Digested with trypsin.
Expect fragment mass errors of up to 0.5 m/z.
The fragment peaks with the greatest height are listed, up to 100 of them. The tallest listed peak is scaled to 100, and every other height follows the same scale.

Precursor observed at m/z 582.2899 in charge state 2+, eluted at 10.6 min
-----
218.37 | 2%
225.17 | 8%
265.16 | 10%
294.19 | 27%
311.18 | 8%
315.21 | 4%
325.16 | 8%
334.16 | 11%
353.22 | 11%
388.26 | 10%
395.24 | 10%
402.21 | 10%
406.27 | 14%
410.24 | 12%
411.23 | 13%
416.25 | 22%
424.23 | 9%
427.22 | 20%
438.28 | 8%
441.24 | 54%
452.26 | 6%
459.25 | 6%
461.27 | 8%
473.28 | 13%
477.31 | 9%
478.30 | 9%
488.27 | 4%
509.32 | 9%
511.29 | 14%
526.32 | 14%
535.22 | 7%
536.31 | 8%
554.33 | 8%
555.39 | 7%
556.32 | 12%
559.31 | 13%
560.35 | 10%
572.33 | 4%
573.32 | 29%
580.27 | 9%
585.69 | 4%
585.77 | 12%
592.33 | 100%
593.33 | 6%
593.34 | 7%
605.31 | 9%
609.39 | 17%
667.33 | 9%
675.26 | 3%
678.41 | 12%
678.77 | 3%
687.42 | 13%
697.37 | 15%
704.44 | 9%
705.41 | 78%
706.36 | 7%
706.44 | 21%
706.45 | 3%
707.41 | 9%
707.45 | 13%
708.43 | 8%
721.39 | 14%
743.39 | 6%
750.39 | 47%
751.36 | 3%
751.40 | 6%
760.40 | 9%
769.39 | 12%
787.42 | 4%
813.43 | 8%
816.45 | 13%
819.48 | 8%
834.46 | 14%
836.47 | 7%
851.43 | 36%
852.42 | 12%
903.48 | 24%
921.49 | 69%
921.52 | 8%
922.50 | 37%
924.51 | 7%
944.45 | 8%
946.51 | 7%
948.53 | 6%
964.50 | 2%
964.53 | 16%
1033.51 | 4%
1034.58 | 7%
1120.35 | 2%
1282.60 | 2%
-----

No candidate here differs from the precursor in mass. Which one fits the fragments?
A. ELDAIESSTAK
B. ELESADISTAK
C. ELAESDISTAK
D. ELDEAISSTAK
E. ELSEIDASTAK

E. Match counts for b and y ions: 7 for A, 9 for B, 7 for C, 6 for D and 14 for E.

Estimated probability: 0.99
Ions assigned: 225.17 b2-H2O | 353.22 y7++ | 388.26 y4-H2O | 406.27 y4 | 441.24 b4-H2O | 452.26 y9-H2O++ | 461.27 y9++ | 477.31 y5 | 554.33 b5-H2O | 572.33 b5 | 573.32 parent-H2O++ | 592.33 y6 | 593.33 y6 M+1 | 687.42 b6 or y7-H2O | 705.41 y7 | 706.36 y7 M+1 | 816.45 y8-H2O | 834.46 y8 | 903.48 y9-H2O | 921.49 y9 | 946.51 b9 | 1034.58 y10